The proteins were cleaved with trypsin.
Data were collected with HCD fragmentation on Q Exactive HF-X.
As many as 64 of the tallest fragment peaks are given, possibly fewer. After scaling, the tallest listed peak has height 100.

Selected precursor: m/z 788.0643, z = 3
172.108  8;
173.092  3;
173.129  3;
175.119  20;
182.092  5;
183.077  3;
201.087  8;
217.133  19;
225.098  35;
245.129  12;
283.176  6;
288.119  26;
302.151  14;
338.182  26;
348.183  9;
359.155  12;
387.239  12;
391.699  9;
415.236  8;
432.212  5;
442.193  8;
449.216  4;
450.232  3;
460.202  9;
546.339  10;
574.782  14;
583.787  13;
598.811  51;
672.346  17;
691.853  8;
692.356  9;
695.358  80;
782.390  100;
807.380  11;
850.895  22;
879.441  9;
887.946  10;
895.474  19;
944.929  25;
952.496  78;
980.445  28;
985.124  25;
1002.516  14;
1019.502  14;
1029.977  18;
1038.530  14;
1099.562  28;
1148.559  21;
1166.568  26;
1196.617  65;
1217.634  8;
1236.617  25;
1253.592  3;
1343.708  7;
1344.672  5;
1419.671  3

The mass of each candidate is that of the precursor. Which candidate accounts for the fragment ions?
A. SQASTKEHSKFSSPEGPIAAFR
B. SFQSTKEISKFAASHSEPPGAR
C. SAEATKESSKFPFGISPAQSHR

C, peptide SAEATKESSKFPFGISPAQSHR. A count of matched b and y ions gives 2 for A, 1 for B and 19 for C.

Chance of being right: 99%
Ion assignments: 175.119 is y1, 695.358 is y6, 348.183 is y6 2+, 782.390 is y7, 391.699 is y7 2+, 895.474 is y8, 952.496 is y9, 1099.562 is y10, 1196.617 is y11, 598.811 is y11 2+, 672.346 is y12 2+, 887.946 is y16 2+, 1002.516 is y18 2+, 692.356 is y19 3+, 288.119 is b3, 359.155 is b4, 460.202 is b5, 1019.502 is b10, 1166.568 is b11, 583.787 is b11 2+, 879.441 is y16-NH3 2+, 442.193 is b5-H2O, 1148.559 is b11-H2O, 574.782 is b11-H2O 2+, 432.212 is a5, 173.092 is int(AT), 183.077 is int(AE-H2O), 201.087 is int(AE), 217.133 is int(FP-CO), 225.098 is int(SH), 245.129 is int(FP), 302.151 is int(PFG), 415.236 is int(PFGI), 449.216 is int(FPFG), 450.232 is int(SSKF)